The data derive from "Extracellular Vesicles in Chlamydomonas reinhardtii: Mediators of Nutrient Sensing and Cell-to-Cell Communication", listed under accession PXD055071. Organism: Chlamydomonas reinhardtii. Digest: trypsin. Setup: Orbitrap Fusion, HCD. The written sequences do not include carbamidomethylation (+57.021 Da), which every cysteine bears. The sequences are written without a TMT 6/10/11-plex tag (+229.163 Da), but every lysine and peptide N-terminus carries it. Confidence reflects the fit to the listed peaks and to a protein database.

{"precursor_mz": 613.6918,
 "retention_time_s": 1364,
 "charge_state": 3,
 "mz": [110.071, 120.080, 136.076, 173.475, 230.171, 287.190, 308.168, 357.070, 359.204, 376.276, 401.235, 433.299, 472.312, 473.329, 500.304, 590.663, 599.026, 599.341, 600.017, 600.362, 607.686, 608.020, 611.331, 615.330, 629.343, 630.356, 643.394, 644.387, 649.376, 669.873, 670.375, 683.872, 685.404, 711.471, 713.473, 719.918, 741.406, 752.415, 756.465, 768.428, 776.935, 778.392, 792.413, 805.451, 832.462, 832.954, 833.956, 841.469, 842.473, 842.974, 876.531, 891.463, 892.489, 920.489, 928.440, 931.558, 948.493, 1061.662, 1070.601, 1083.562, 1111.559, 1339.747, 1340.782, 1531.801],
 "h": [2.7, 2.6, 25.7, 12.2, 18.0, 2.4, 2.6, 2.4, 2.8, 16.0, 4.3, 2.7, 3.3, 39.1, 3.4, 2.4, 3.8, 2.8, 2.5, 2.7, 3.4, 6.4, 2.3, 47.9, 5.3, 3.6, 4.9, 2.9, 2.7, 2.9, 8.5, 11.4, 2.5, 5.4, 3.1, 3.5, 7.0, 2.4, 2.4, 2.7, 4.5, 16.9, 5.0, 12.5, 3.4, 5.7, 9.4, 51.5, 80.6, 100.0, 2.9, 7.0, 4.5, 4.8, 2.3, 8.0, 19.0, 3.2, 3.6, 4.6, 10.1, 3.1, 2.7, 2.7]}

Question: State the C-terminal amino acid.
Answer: The residue is lysine (K).

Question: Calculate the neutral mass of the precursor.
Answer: 1838.054 Da [(m/z − 1.00728) × 3].

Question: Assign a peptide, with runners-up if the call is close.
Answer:
- GNVDYLGYVRPK [99%]

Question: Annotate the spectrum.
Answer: [(136.076, "imm Y"), (230.171, "whole tag"), (287.190, "b1"), (376.276, "y1"), (401.235, "b2"), (472.312, "a3"), (473.329, "y2"), (500.304, "b3"), (607.686, "p-H2O+++"), (608.020, "p-NH3+++"), (615.330, "b4"), (670.375, "y9++"), (683.872, "b10++"), (711.471, "y4-NH3"), (719.918, "y10++"), (768.428, "y11-NH3++"), (776.935, "y11++"), (778.392, "b5"), (891.463, "b6"), (931.558, "y6-NH3"), (948.493, "b7"), (1061.662, "y7"), (1083.562, "a8"), (1111.559, "b8"), (1339.747, "y9")]

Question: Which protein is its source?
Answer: EndoU domain-containing protein (CHLRE_14g631900v5, A8IUR4), residues 182 to 193.

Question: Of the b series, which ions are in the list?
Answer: b1, b2, b3, b4, b5, b6, b7, b8 and b10.

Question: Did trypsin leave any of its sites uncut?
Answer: Zero missed sites.

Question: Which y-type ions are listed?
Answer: y1, y2, y7, y9, y10 and y11.